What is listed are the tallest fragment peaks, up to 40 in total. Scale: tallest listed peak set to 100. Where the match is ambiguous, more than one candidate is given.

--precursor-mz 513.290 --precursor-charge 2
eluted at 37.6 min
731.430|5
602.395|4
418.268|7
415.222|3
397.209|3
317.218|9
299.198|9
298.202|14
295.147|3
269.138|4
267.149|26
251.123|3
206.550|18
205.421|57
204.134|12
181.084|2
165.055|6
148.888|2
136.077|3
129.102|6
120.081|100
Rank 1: FFEAITIGK, very strong
Elemental formula: C50H76N10O13
Theoretical neutral mass: 1024.5593 Da
Cleavages seen: 5 of 8
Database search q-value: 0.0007
Order not fixed by the main ion series: A4-I5, G8-K9
Fragment annotation: 120.081 immonium F, 129.102 y1-H2O, 204.134 y2, 267.149 a2, 295.147 b2, 317.218 y3, 415.222 int. EAIT, 418.268 y4, 602.395 y6, 731.430 y7

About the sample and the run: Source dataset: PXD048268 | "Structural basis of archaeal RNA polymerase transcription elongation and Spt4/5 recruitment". Species: Pyrococcus furiosus. Conditions of this sample: material: His-tag affinity eluate from cell lysate; genotype: His-tagged rpoD (RNA polymerase subunit D); treatment: pulldown bait: His-tagged RNA polymerase; time: 12 hours growth; medium: half-strength SME with yeast extract, peptone, pyruvate; setting: 95 °C, anaerobic. Cleaved with trypsin. For these measurements the instrument was Q Exactive HF.